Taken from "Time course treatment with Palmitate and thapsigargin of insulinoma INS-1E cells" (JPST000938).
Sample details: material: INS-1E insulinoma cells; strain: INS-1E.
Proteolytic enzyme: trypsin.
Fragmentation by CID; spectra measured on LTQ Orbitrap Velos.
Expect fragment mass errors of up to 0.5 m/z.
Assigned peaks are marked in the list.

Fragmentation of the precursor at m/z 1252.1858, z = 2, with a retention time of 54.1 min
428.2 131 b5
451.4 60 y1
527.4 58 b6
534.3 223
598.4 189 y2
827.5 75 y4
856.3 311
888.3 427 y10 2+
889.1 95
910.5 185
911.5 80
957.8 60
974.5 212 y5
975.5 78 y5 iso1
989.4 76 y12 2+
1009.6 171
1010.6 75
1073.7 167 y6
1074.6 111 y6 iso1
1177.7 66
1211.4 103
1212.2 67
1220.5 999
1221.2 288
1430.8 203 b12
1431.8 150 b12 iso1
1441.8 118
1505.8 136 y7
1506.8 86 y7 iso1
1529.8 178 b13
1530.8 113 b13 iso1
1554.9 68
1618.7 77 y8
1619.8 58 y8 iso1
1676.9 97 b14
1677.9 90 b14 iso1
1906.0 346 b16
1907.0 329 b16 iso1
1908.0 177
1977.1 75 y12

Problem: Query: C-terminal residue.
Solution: Lysine, written K.

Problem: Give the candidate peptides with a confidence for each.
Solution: [Acetyl]-ASGVAVSDGVIK[iTRAQ8plex]VFNDM[Oxidation]K[iTRAQ8plex]
Confidence: 99%

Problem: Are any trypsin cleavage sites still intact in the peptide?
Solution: No cut occurred after K12, so the count is 1.

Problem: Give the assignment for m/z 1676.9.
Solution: m/z 1676.9: b14, the first 14 residues (ASGVAVSDGVIKVF), charge 1+.

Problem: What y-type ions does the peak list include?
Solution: y1, y2, y4, y5, y6, y7, y8, y10 and y12.

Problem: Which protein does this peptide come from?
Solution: Cofilin-1 (Cfl1, P45592, Rattus norvegicus), residues 2 to 19; it is shared, with other genes numbering 1.